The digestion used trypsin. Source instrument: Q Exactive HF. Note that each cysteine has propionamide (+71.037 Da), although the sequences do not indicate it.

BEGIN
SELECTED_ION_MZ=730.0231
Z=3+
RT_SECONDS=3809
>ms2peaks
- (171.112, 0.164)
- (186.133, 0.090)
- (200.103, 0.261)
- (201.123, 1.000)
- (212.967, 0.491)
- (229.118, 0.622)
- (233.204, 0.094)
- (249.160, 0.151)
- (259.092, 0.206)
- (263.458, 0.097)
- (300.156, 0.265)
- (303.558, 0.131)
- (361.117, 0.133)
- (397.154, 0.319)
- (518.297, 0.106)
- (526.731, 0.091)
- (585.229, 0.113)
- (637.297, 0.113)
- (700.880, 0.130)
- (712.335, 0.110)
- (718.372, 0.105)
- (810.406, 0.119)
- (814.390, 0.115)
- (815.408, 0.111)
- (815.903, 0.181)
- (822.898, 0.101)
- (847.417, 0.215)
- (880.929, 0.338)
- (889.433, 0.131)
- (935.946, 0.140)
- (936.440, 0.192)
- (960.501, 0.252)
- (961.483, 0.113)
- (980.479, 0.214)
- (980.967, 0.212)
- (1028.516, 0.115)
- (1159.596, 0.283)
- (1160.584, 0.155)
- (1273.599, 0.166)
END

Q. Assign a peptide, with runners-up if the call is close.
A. DLAQMNDLQAQLEEANKEK
Probability correct: 99%

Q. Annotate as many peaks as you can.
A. 201.123 -> a2, 229.118 -> b2, 880.929 -> y15++, 1159.596 -> y10, 300.156 -> b3, 200.103 -> internal-AQ, 960.501 -> y8, 847.417 -> y7, 980.479 -> y17++, 259.092 -> internal-EE, 936.440 -> y16-NH3++, 815.903 -> y14++ iso1, 935.946 -> y16-H2O++, 361.117 -> internal-MND, 700.880 -> y12++, 815.408 -> y14++, 518.297 -> y4, 718.372 -> y6

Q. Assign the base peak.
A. You are looking at a2 at m/z 201.123, which corresponds to the first 2 residues (DL), charge 1+, minus CO.

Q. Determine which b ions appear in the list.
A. b2 and b3.